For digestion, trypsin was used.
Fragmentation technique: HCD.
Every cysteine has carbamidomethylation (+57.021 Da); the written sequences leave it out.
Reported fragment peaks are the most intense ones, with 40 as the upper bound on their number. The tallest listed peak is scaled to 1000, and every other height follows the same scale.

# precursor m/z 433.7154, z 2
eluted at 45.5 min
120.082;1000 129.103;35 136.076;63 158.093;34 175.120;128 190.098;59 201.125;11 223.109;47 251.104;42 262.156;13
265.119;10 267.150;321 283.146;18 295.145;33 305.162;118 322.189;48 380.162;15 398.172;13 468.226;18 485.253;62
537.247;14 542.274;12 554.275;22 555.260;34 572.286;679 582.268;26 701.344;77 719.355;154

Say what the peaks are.
175.12 y1 +R, 322.19 y2 +F, 485.25 y3 +Y, 572.29 y4 +S, 719.36 y5 +F, 295.15 b2 +FF, 158.09 y1-NH3, 305.16 y2-NH3, 468.23 y3-NH3, 554.28 y4-H2O, 555.26 y4-NH3, 701.34 y5-H2O, 267.15 a2, 223.11 int. SY-CO, 251.10 int. SY, 380.16 int. FSY-H2O, 398.17 int. FSY, 120.08 Imm-F, 136.08 Imm-Y

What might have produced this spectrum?
1) FFSYFR | 0.99